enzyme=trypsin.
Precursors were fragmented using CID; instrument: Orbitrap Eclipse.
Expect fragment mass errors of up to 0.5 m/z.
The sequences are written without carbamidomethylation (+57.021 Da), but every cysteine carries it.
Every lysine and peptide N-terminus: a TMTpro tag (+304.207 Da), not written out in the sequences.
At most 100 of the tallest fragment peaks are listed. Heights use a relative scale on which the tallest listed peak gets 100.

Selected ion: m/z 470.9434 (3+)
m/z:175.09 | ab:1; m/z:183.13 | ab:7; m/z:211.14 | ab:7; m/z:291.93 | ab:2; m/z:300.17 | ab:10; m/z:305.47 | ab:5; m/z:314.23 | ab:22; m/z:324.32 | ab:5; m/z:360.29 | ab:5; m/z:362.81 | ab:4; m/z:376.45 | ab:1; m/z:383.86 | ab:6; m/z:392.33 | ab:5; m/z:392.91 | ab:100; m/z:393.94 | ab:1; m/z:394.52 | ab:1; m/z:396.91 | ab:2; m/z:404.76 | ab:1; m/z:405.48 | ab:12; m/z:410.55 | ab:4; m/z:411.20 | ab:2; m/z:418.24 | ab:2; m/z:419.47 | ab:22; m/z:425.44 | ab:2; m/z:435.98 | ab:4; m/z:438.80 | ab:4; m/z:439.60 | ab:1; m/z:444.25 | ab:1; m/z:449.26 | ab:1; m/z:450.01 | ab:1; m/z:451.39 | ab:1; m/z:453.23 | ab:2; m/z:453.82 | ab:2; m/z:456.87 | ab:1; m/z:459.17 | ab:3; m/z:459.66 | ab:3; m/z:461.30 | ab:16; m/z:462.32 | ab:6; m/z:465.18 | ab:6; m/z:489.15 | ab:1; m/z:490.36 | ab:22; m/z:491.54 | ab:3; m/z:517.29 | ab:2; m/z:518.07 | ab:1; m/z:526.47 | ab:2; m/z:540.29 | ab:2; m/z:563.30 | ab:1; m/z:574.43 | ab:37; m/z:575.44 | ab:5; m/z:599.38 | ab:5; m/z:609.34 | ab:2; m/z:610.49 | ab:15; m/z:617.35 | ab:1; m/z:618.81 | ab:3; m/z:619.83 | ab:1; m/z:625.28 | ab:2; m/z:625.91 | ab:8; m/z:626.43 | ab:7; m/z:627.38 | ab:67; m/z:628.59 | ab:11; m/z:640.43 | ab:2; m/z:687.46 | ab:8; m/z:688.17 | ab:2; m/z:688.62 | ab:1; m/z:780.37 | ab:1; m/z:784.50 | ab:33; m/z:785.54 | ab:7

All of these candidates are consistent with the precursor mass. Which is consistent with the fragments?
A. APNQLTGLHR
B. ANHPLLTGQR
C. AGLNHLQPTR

Pick B, ANHPLLTGQR.

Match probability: 99%
Ions assigned: 314.23: b3++, 360.29: y3, 362.81: b4++, 392.91: y7++, 419.47: b5++, 461.30: y4, 490.36: b2, 491.54: b2 M+1, 526.47: b7++, 574.43: y5, 575.44: y5 M+1, 599.38: a3, 609.34: b3-H2O, 618.81: b9++, 627.38: b3, 687.46: y6, 784.50: y7, 785.54: y7 M+1